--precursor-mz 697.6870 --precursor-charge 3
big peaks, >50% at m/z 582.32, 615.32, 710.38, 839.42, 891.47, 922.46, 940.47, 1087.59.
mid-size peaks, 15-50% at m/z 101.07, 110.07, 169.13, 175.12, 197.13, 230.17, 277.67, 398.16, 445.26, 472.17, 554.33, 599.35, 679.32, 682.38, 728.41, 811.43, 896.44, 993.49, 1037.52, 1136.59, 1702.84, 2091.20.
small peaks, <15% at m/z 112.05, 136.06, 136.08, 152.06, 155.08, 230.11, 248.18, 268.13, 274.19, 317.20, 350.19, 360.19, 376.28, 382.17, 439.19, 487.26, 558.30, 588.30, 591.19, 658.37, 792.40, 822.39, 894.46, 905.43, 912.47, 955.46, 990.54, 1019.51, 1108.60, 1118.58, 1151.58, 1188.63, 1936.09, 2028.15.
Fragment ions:
175.12 y1
679.32 y7
792.40 y8
955.46 y9
1151.58 y11
317.20 b1
445.26 b2
582.32 b3
710.38 b4
839.42 b5
940.47 b6
1037.52 b7
1136.59 b8
487.26 y5-CH4SO
558.30 y6-CH4SO
615.32 y7-CH4SO
728.41 y8-CH4SO
891.47 y9-CH4SO
990.54 y10-CH4SO
1087.59 y11-CH4SO
1188.63 y12-CH4SO
822.39 b5-NH3
922.46 b6-H2O
1019.51 b7-H2O
1118.58 b8-H2O
554.33 a3
682.38 a4
811.43 a5
912.47 a6
1108.60 a8
169.13 int(PV-CO)
197.13 int(PV)
230.11 int(GAT)
360.19 int(PVY)
101.07 immonium Q
110.07 immonium H
136.08 immonium Y
230.17 intact tag
Assignment: [+229.1629]-SQHQETPVYLGATAGM[+15.9949]R (confidence 0.99)
Mods: a TMT 6/10/11-plex tag on the N-terminus and oxidation on M16; Formula: C86[13C]4H144N25[15N]O29S; Calculated mass: 2090.0418 Da; Precursor mass error: -1.2 ppm; Intensity explained: 76%; Source protein: Ectonucleoside triphosphate diphosphohydrolase 1 (ENTPD1, P49961)

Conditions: In terms of species, the sample is from Homo sapiens. Conditions of this sample: material: esophageal biopsy; multiplexed: Barrett's esophagus, paired adjacent normal and non-Barrett's control biopsies. The peptides result from digestion with trypsin. Instrument | Q Exactive HF-X. Note that fragments of known charge are reported as if singly charged.